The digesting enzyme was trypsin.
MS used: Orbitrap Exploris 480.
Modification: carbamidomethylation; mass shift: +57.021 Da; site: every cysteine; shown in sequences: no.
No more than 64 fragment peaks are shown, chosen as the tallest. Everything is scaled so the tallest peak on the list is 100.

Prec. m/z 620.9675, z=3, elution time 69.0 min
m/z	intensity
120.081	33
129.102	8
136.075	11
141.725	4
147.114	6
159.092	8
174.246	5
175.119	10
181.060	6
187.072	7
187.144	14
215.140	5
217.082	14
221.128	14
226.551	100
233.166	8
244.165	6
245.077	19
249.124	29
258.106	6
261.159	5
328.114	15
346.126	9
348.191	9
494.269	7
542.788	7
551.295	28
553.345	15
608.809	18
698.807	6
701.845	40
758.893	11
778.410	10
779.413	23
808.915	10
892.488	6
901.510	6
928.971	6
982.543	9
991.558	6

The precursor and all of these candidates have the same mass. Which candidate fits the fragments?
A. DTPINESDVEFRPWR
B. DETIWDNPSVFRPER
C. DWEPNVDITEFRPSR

B; DETIWDNPSVFRPER. The counts of b and y ions that match are 2 for A, 8 for B and 1 for C.

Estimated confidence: 99%
Assignments: y1 at 175.119, y8^2+ at 494.269, y9^2+ at 551.295, y10^2+ at 608.809, y11^2+ at 701.845, y13^2+ at 808.915, b2 at 245.077, b3 at 346.126, y9-NH3^2+ at 542.788, b3-H2O at 328.114, a2 at 217.082, imm. F at 120.081, imm. W at 159.092